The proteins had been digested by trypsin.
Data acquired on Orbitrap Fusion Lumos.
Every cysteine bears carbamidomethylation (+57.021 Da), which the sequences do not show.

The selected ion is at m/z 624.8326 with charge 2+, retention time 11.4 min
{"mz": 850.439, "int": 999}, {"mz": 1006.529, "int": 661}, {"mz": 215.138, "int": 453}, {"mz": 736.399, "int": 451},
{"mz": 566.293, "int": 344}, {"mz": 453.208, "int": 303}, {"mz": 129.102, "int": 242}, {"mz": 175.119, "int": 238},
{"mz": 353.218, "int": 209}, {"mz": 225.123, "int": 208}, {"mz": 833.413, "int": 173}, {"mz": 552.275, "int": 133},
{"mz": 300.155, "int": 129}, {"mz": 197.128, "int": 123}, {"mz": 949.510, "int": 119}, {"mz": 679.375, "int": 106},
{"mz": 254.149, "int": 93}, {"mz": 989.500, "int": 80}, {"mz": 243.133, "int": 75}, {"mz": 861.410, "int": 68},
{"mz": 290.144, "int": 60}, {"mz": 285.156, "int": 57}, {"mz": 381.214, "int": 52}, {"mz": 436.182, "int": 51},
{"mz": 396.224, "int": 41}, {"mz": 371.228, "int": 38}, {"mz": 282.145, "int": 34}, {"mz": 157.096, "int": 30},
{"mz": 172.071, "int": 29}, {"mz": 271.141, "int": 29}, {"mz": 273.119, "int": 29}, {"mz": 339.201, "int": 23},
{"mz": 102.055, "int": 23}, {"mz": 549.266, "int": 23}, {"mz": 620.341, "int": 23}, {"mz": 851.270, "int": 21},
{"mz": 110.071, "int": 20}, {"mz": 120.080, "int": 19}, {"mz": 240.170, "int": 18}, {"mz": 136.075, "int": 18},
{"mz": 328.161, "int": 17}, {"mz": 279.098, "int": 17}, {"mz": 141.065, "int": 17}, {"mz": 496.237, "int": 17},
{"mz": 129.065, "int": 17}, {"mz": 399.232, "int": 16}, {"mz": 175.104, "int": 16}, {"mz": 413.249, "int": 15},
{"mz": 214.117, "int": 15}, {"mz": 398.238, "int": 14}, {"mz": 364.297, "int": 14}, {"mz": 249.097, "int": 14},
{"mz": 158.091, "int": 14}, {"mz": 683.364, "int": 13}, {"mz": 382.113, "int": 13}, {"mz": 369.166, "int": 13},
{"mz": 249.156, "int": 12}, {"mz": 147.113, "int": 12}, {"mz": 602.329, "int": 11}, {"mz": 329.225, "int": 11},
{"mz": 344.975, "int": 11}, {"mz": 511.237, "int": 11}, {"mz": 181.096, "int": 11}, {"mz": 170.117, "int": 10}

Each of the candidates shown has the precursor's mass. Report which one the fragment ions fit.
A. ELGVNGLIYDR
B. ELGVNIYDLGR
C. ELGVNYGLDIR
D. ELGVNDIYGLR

A: ELGVNGLIYDR. Matching b and y ions: 12 for A, 7 for B, 7 for C and 7 for D.

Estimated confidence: 99%
Labelled peaks: 102.055 = a1, 129.102 = internal GV-CO, 136.075 = Imm-Y, 157.096 = internal GV, 158.091 = y1-NH3, 172.071 = internal NG, 175.119 = y1, 214.117 = internal VN, 215.138 = a2, 225.123 = b2-H2O, 243.133 = b2, 271.141 = internal GVN, 273.119 = y2-NH3, 279.098 = internal YD, 282.145 = b3-H2O, 285.156 = internal NGL, 290.144 = y2, 300.155 = b3, 328.161 = internal GVNG, 381.214 = b4-H2O, 398.238 = internal NGLI, 436.182 = y3-NH3, 453.208 = y3, 496.237 = b5-NH3, 549.266 = y4-NH3, 552.275 = b6-H2O, 566.293 = y4, 679.375 = y5, 683.364 = b7, 736.399 = y6, 833.413 = y7-NH3, 850.439 = y7, 949.510 = y8, 989.500 = y9-NH3, 1006.529 = y9